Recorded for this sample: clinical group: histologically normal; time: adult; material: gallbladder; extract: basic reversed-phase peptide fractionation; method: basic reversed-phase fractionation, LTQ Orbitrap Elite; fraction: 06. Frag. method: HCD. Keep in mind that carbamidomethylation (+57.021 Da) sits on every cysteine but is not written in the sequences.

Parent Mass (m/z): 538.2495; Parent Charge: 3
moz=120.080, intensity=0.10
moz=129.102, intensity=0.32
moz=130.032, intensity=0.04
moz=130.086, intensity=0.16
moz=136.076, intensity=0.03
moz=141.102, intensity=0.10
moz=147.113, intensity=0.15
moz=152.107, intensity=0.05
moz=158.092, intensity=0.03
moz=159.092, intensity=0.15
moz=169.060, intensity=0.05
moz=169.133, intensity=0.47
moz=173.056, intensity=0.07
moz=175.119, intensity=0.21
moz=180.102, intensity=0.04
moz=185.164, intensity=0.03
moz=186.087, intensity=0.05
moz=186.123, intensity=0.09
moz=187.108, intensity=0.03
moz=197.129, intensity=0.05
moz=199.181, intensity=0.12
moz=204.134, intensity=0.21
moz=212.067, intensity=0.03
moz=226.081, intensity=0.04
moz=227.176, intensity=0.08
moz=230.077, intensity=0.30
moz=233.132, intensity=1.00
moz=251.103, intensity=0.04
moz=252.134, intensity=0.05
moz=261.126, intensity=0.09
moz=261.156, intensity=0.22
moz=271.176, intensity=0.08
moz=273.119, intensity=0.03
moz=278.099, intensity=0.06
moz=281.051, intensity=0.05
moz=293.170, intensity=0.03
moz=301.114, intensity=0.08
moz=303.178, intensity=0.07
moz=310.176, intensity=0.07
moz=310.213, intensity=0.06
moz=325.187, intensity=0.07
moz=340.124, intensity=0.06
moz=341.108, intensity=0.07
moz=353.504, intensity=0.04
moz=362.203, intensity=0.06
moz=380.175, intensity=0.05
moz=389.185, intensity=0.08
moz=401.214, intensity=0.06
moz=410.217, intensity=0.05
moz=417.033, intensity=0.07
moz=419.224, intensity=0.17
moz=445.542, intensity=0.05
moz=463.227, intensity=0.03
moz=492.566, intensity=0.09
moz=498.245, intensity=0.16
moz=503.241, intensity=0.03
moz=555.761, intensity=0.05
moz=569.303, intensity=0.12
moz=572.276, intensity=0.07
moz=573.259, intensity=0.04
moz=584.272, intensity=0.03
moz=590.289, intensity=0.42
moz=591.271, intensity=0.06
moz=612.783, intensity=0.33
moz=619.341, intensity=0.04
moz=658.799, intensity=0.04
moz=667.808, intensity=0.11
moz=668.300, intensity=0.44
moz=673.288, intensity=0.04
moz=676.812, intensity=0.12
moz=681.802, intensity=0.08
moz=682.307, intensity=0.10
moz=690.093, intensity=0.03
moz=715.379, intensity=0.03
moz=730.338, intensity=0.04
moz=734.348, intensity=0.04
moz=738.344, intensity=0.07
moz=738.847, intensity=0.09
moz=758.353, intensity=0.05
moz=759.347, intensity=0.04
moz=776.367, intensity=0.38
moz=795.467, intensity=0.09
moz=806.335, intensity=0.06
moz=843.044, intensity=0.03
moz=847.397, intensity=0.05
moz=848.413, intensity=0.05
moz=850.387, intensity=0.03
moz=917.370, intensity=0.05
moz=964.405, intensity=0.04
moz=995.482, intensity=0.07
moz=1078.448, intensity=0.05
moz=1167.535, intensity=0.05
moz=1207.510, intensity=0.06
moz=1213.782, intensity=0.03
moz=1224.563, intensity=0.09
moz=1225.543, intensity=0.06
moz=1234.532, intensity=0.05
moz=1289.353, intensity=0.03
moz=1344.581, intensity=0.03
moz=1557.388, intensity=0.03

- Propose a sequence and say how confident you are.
  M(ox)IQGGDFTRGDGTGGK
Confidence: firm

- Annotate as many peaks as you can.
  y1 +K: 147.113
y2 +G: 204.134
y3 +G: 261.156
y4 +T: 362.203
y5 +G: 419.224
y7 +GD: 591.271
y9 +TR: 848.413
y10 +F: 995.482
y10++: 498.245
y11++ +D: 555.761
y12 +G: 1167.535
y12++: 584.272
y13 +G: 1224.563
y13++: 612.783
y14++ +Q: 676.812
b2 +M(ox)I: 261.126
b3 +Q: 389.185
y1-H2O: 129.102
y1-NH3: 130.086
y2-H2O: 186.123
y2-NH3: 187.108
y5-H2O: 401.214
y7-H2O: 573.259
y14-H2O++: 667.808
y14-NH3++: 668.300
b2-CH4SO: 197.129
b3-CH4SO: 325.187
a2: 233.132
int. QG-CO: 158.092
int. GD: 173.056
int. QG: 186.087
int. GGD: 230.077
int. GTGG: 273.119
imm. F: 120.080

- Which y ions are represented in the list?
  y1, y2, y3, y4, y5, y7, y9, y10, y11, y12, y13 and y14.

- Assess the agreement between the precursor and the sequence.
  The calculated m/z is 538.2510, so the error is -2.8 ppm.

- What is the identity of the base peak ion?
  m/z 233.132 = a2; the first 2 residues (MI), charge 1+, minus CO.

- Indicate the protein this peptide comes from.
  Peptidyl-prolyl cis-trans isomerase B (PPIB, P23284), residues 101 to 116.